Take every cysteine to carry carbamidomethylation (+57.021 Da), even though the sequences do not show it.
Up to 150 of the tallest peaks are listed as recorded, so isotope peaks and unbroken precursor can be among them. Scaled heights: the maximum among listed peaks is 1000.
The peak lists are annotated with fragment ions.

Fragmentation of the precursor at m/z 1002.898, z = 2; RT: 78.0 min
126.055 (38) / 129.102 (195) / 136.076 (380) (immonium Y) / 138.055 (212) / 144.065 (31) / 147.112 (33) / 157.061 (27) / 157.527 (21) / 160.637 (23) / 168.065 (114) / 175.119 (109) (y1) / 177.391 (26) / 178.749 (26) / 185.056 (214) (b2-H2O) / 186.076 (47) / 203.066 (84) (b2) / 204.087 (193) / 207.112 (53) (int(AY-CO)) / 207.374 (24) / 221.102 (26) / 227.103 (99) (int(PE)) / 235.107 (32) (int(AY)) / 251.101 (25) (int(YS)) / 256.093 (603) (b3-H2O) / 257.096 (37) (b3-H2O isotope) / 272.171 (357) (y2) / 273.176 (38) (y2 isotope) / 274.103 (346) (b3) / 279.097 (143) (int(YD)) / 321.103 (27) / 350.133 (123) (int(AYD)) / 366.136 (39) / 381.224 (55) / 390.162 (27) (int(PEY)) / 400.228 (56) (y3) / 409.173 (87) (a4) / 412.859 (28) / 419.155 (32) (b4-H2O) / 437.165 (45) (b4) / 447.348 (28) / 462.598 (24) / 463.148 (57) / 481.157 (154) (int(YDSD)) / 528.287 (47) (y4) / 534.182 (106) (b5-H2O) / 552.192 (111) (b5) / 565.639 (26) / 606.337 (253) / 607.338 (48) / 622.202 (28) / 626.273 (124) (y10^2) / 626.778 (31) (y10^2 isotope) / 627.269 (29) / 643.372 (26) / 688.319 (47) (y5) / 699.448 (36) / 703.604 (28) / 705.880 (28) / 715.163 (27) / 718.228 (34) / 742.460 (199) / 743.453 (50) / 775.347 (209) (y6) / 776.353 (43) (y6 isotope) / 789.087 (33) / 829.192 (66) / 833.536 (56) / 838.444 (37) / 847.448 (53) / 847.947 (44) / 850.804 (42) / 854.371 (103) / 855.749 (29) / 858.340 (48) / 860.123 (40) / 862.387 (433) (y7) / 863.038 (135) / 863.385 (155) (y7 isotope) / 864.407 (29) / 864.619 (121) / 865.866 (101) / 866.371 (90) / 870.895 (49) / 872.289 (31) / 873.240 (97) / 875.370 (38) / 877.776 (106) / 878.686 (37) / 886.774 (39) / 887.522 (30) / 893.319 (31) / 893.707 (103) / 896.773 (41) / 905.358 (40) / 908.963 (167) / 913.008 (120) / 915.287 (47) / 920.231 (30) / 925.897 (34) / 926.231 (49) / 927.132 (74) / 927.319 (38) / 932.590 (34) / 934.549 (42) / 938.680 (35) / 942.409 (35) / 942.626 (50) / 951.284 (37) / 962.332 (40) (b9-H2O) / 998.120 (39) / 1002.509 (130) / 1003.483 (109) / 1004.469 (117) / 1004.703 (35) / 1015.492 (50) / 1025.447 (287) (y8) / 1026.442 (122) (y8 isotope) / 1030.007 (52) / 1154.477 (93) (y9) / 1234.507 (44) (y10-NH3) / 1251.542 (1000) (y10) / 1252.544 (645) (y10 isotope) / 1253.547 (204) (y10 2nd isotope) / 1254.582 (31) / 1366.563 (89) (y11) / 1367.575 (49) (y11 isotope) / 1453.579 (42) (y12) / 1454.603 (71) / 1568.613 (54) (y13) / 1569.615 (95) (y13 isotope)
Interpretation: DSAYDSDPEYSSCQQPR
Match confidence: secure, 99%
Mods: only the fixed ones; Elemental formula: C81H117N23O35S; Theoretical neutral mass: 2003.7803 Da; Matched intensity: 58%; Species: Homo sapiens

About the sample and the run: The sample comes from Homo sapiens. The sample: material: ejaculated spermatozoa. The proteins underwent trypsin digestion. Fragmentation used: HCD.